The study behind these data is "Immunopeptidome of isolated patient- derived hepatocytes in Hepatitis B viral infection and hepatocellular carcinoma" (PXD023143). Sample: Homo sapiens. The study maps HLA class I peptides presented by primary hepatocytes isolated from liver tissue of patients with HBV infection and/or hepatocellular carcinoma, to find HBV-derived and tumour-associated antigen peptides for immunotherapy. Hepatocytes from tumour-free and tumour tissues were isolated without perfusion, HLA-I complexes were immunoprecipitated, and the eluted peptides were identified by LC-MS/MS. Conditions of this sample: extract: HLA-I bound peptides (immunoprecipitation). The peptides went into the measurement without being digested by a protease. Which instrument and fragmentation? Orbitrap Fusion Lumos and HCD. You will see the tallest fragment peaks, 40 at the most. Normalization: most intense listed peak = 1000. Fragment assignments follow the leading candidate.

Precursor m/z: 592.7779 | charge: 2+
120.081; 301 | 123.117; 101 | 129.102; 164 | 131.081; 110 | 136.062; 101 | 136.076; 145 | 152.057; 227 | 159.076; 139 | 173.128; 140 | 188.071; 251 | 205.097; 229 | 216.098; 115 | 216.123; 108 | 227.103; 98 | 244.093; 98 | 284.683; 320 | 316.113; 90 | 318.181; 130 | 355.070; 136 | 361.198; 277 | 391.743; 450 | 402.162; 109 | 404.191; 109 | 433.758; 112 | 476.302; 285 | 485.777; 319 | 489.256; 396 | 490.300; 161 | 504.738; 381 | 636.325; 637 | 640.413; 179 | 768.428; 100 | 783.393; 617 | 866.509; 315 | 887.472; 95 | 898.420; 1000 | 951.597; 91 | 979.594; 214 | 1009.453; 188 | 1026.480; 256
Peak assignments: {"y1": 205.097, "y2": 361.198, "y3": 489.256, "y4": 636.325, "y5": 783.393, "y6": 898.420, "y7": 1026.480, "b2": 159.076, "b4": 402.162, "y7-NH3": 1009.453, "y7-H2O^2+": 504.738, "a2": 131.081, "int SQ": 216.098, "int QD": 244.093, "imm(F)": 120.081}
Assignment: ASQDFFQRW
Match confidence: 99%
Modified residues: none | Formula: C55H73N15O15 | Error: +0.2 ppm | Intensity explained: 52% | Bond coverage: 7 of 8 | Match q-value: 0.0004 | Residues the ladder does not order: A1-S2